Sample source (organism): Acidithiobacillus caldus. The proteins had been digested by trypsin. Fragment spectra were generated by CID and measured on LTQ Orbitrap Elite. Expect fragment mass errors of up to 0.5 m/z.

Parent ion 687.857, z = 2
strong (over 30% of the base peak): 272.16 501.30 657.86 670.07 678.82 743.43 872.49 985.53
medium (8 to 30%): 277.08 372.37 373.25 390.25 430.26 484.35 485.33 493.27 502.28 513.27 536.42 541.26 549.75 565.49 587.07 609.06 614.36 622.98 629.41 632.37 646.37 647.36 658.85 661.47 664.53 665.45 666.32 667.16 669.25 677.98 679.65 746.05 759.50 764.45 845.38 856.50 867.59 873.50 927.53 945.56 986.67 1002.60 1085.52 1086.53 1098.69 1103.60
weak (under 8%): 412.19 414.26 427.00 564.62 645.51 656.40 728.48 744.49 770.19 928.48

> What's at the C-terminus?
Arginine (R).

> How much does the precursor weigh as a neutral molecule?
Taking the proton mass 1.00728 off the m/z and then multiplying by 2 gives 1373.699 Da.

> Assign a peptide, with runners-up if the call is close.
EFILENQAGTPR
Confidence in the match: confident, 99%

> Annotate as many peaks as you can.
precursor-H2O++ 678.82
y8+ 872.49
y9+ 985.53
y7+ 743.43
y5+ 501.30
y2+ 272.16
b10+ 1103.60
y4+ 430.26
y3+ 373.25
b4-H2O+ 485.33
b3+ 390.25
b8+ 945.56
b5+ 632.37
y10+ 1098.69
y9+ isotope 986.67
b10-H2O+ 1085.52
y9++ 493.27
y7++ or b3-H2O+ 372.37
b5-H2O+ 614.36
y6+ 629.41
b8-H2O+ 927.53
b9+ 1002.60
y8+ isotope 873.50
y5+ isotope 502.28
b7-H2O+ 856.50
b2+ 277.08
b6-H2O+ 728.48
y7+ isotope 744.49
y4-H2O+ 412.19